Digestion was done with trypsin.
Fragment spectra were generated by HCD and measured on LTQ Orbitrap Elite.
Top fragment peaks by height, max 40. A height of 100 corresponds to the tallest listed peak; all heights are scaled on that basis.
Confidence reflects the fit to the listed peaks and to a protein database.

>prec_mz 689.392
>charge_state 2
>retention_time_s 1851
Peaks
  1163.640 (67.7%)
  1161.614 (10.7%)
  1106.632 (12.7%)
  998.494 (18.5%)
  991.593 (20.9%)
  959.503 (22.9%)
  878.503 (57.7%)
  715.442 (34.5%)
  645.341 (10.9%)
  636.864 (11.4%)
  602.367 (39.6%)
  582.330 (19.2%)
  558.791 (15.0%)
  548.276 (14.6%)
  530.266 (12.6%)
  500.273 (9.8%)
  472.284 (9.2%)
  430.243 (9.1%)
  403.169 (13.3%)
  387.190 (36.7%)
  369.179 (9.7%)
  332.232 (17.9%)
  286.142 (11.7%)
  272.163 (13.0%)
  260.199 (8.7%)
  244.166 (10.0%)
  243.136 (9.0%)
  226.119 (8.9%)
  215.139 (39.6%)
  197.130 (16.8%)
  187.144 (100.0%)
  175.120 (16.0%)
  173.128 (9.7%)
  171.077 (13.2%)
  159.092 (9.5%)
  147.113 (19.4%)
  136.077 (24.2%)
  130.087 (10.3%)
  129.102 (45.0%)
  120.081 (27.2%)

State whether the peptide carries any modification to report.
Yes - carbamidomethylation on K11.

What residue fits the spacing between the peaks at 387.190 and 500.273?
Observed 113.083, residue mass 113.084, matched to leucine or isoleucine (L/I).

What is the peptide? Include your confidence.
TLGDIYLGNVK[Carbamidomethyl]K
Match probability: 0.90

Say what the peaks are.
- 147.113: y(1)+ +K
- 332.232: y(2)+ +K[Carbamidomethyl]
- 602.367: y(5)+ +GNV
- 715.442: y(6)+ +L
- 878.503: y(7)+ +Y
- 991.593: y(8)+ +I
- 1106.632: y(9)+ +D
- 1163.640: y(10)+ +G
- 582.330: y(10)++
- 215.139: b(2)+ +TL
- 272.163: b(3)+ +G
- 387.190: b(4)+ +D
- 500.273: b(5)+ +I
- 129.102: y(1)-H2O+
- 130.087: y(1)-NH3+
- 197.130: b(2)-H2O+
- 369.179: b(4)-H2O+
- 187.144: a(2)+
- 244.166: a(3)+
- 286.142: internal LGD
- 136.077: imm(Y)

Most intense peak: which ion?
Peak at m/z 187.144, assigned a(2)+: the first 2 residues (TL), charge 1+, minus CO.

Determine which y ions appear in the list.
y1, y2, y5, y6, y7, y8, y9 and y10.

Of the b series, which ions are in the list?
b2, b3, b4 and b5.